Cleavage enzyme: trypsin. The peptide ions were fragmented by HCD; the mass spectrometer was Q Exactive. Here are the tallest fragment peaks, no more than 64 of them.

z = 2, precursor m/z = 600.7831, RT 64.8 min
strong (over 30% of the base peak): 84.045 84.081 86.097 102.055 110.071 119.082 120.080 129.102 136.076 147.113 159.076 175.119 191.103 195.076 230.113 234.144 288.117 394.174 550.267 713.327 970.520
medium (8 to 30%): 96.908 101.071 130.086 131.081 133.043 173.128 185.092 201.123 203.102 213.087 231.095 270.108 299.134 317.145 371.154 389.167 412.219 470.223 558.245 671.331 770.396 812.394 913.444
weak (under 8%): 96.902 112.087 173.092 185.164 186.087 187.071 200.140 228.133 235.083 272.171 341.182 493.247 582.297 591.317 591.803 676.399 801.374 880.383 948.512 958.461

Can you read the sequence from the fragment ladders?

The neutral mass is 1199.552 Da for the 2+ precursor at m/z 600.7831.

Starting from water plus a proton (19.018), the y series reads from the C-terminus:
y1 147.113: +128.095 = K
y2 234.144: +87.031 = S
y3 394.174: +160.030 = C(+57.02)
y4 493.247: +99.073 = V
y5 550.267: +57.020 = G
y6 713.327: +163.060 = Y
y7 812.394: +99.067 = V
y8 913.444: +101.050 = T
The whole peptide (MH+) lies 287.11 above the last y ion, matching a gap (could be T + W, in either order)

Beginning at a proton (1.007), read the b ions from the N-terminus:
b2 159.076: +158.069 = a gap (could be A + S, or G + T, in either order)
b3 288.117: +129.041 = E
b4 389.167: +101.050 = T

Result: <gap 158.069>ETVYGVC[+57.0215]SK, incomplete where a mass is shown.

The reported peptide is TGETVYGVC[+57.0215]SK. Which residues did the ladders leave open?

TG weighs 158.069, for the gap of 158.069.
The whole peptide comes to 1199.549 Da, against 1199.552 measured.

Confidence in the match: firm, 99%
Annotated peaks: 84.05 -> imm(E-H2O), 84.08 -> imm(K-NH3), 102.06 -> imm(E), 129.10 -> y1-H2O, 130.09 -> y1-NH3, 131.08 -> a2, 133.04 -> imm(C(cam)), 136.08 -> imm(Y), 147.11 -> y1, 159.08 -> b2, 234.14 -> y2, 270.11 -> b3-H2O, 288.12 -> b3, 371.15 -> b4-H2O, 389.17 -> b4, 394.17 -> y3, 470.22 -> b5-H2O, 493.25 -> y4, 550.27 -> y5, 713.33 -> y6, 812.39 -> y7, 913.44 -> y8